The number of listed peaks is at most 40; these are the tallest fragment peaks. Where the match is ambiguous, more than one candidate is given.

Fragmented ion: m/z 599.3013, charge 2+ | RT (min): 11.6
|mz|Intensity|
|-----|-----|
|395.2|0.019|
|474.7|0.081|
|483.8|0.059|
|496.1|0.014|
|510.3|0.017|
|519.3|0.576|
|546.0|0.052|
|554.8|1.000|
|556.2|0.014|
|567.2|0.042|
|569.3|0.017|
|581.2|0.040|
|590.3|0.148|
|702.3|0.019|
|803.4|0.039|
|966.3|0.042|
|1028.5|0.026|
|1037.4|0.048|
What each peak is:
| m/z | ion |
|---|---|
| 590.3 | prec-18^2 |
| 1037.4 | b8 |
| 966.3 | b7 |
| 567.2 | y6 |
| 803.4 | b6 |
| 702.3 | b5 |
| 395.2 | y4 |
Best candidate: (+229.16)-NEGTATYAAA (90%)
Theoretical neutral mass: 1196.5876 Da
Precursor error: +0.4 ppm
Explained intensity: 16%
Backbone bonds with an ion: 5 of 9
Protein's organism: Homo sapiens
Neutral mass: 1196.588 Da
Stretches of unproven order: N1-T4

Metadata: Derived from Homo sapiens. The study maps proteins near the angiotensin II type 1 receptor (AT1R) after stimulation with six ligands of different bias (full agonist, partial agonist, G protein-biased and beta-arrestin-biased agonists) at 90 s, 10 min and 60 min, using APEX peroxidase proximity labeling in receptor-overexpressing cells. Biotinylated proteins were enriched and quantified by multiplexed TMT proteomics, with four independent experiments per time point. Conditions of this sample: material: cells (streptavidin-enriched proximity-labeled proteins); genotype: doxycycline-inducible AT1R-APEX overexpression; extract: biotin-streptavidin enrichment; method: TMT multiplexed labeling, Orbitrap. Proteins were subjected to digestion with trypsin. Fragment ions were generated by CID. Fragments were measured at unit resolution, so match them within 0.5 m/z.